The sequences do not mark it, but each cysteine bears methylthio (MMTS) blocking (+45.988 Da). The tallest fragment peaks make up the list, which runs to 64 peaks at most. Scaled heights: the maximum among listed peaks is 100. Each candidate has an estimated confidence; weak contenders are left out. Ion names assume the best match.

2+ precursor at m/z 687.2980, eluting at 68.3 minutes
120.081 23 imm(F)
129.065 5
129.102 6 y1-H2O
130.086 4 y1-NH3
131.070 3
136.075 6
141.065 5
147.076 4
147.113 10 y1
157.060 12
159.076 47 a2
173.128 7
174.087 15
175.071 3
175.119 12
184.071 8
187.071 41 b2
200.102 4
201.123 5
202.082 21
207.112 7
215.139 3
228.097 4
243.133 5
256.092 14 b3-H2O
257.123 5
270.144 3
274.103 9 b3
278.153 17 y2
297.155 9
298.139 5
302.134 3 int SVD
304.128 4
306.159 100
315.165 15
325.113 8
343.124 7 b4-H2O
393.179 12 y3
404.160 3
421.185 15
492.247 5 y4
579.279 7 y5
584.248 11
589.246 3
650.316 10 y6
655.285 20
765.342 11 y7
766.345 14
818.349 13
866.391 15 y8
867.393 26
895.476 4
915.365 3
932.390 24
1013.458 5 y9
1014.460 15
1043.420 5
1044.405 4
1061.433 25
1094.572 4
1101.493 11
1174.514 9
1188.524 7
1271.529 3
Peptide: DASSFTDASVDMK
Conf.: confident, 99%
Alternative assignments: none found
Modifications: none | Formula: C56H88N14O24S | Theoretical neutral mass: 1372.5817 Da | Precursor mass error: -0.2 ppm | Intensity explained: 33% | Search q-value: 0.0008 | Protein: LysM domain-containing protein (AXG93_3265s1020, A0A176VM98) | Species: Marchantia polymorpha | Measured neutral mass: 1372.581 Da

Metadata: Sample organism: Marchantia polymorpha. The sample was digested using trypsin. Fragmentation by HCD; spectra measured on Orbitrap Exploris 480.